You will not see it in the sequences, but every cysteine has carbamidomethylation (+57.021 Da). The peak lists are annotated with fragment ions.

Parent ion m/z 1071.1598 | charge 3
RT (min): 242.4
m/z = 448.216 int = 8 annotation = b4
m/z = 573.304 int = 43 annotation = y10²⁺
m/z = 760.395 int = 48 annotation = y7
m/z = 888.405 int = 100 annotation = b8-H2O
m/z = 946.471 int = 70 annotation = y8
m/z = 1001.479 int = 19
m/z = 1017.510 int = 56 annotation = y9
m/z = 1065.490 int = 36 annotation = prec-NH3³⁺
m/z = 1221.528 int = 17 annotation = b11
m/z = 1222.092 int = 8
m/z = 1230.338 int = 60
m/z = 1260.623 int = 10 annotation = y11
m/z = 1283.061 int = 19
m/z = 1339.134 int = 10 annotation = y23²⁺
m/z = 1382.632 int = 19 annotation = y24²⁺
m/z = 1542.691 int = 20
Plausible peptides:
- KGFDSLEEADELEEDMLDKAWGLEAQSR (prob. 90%)
Molecular formula: C137H211N35O52S
Theoretical neutral mass: 3210.4663 Da
Explained intensity: 77%
Source protein: 2Fe-2S ferredoxin (fdx, Q88PK3)
Position in protein: 57-84
Precursor neutral mass: 3210.458 Da
Residues whose order the peaks leave open: K1-D4, L6-E11, L12-L17, G22-R28

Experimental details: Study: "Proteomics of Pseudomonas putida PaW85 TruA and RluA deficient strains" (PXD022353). Sample from Pseudomonas putida KT2440. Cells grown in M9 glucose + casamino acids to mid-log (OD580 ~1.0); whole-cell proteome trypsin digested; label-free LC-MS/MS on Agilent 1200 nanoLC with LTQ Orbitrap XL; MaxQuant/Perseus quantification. Experimental condition: strain: PaW85 (KT2440 isogenic); material: whole cells; genotype: truA deletion; medium: M9 glucose + casamino acids; time: mid-log phase. The protease here was trypsin. Instrument of acquisition: LTQ Orbitrap XL.